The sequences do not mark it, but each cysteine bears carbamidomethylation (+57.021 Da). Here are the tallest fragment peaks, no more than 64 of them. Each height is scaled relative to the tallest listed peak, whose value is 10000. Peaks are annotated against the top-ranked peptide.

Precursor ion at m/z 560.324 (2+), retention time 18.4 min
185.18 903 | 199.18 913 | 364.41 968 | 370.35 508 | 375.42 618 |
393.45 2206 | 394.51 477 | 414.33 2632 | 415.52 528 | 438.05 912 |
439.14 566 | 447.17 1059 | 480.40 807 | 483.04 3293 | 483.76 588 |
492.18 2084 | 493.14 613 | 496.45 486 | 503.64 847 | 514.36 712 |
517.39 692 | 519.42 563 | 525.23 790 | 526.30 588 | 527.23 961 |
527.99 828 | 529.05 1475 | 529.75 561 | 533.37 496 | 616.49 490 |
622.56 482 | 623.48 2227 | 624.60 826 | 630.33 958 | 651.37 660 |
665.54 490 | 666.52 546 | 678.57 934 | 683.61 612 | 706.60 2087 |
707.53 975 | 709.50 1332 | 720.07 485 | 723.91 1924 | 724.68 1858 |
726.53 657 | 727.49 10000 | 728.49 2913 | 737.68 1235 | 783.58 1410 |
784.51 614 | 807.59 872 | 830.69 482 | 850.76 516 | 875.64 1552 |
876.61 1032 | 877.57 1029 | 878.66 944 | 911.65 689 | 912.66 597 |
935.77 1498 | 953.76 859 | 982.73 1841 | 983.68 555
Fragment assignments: 185.18 y1, 364.41 y7++, 375.42 b3-H2O, 393.45 b3, 394.51 b3 isotope, 414.33 y4, 415.52 y4 isotope, 630.33 y6, 678.57 a6, 706.60 b6, 707.53 b6 isotope, 709.50 y7-H2O, 727.49 y7, 728.49 y7 isotope, 807.59 b7, 875.64 y8-H2O, 935.77 b9
Proposed sequence: IIR[Label:13C(6)15N(4)]PSETAGR[Label:13C(6)15N(4)] 0.99
Calculated monoisotopic mass: 1118.6311 Da | Bonds covered: 5 of 9 | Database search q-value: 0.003 | From protein: DNA-directed RNA polymerases I, II, and III subunit RPABC1 (Polr2e, Q80UW8) | Protein's organism: Mus musculus | Measured neutral mass: 1118.633 Da

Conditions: Species sampled: Mus musculus. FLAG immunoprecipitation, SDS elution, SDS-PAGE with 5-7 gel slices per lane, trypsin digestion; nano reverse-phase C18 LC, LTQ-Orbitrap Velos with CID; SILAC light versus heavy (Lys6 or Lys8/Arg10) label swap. Sample conditions: material: embryonic stem cells; silac mix: empty vector IP (light) vs Tet1 FLAG IP (heavy). Protease for the digest: trypsin. The instrument was LTQ Orbitrap Velos, and the fragmentation method was CID. Fragment masses are of low resolution, good to about 0.5 m/z.